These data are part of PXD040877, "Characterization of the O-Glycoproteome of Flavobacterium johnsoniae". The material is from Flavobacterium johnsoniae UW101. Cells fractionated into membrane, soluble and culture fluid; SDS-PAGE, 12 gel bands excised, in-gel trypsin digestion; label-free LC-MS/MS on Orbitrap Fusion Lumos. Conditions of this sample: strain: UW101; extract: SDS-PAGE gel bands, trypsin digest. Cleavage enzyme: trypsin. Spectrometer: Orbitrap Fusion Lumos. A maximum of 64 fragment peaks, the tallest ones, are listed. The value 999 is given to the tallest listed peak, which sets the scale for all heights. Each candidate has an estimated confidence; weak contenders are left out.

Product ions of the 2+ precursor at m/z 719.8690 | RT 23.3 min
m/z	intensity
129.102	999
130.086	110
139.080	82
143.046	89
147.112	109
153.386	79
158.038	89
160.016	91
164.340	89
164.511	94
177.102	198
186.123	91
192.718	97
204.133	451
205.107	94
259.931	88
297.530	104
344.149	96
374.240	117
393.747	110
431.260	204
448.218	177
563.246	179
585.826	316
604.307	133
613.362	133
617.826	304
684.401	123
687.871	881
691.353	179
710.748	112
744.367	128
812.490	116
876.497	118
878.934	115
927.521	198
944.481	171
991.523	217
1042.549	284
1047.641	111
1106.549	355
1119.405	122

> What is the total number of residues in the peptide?
14 residues long.

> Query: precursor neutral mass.
1437.723 Da, obtained as 2 × (m/z − 1.00728).

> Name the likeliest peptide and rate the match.
1. GFKDDKAM[+15.9949]VGGLGK (prob. 0.99)

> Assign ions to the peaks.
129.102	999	y1-H2O
130.086	110	y1-NH3
139.080	82	unknown
143.046	89	unknown
147.112	109	y1
153.386	79	unknown
158.038	89	unknown
160.016	91	unknown
164.340	89	unknown
164.511	94	unknown
177.102	198	a2
186.123	91	y2-H2O
192.718	97	unknown
204.133	451	y2
205.107	94	unknown
259.931	88	unknown
297.530	104	unknown
344.149	96	unknown
374.240	117	y4
393.747	110	unknown
431.260	204	y5
448.218	177	b4
563.246	179	b5
585.826	316	y12-CH4SO(2+)
604.307	133	unknown
613.362	133	y7-CH4SO
617.826	304	y12(2+)
684.401	123	y8-CH4SO
687.871	881	p-CH4SO(2+)
691.353	179	unknown
710.748	112	unknown
744.367	128	b7-H2O
812.490	116	unknown
876.497	118	y9
878.934	115	unknown
927.521	198	y10-CH4SO
944.481	171	b9-CH4SO
991.523	217	y10
1042.549	284	y11-CH4SO
1047.641	111	unknown
1106.549	355	y11
1119.405	122	unknown

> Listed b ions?
b4 and b5.

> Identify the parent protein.
Acetyl-coenzyme A carboxylase carboxyl transferase subunit alpha (accA, A5FNY7), residues 90 to 103.

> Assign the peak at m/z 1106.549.
At m/z 1106.549 the ion is y11, which denotes the last 11 residues (DDKAMVGGLGK), charge 1+.

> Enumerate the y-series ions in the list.
y1, y2, y4, y5, y9, y10, y11 and y12.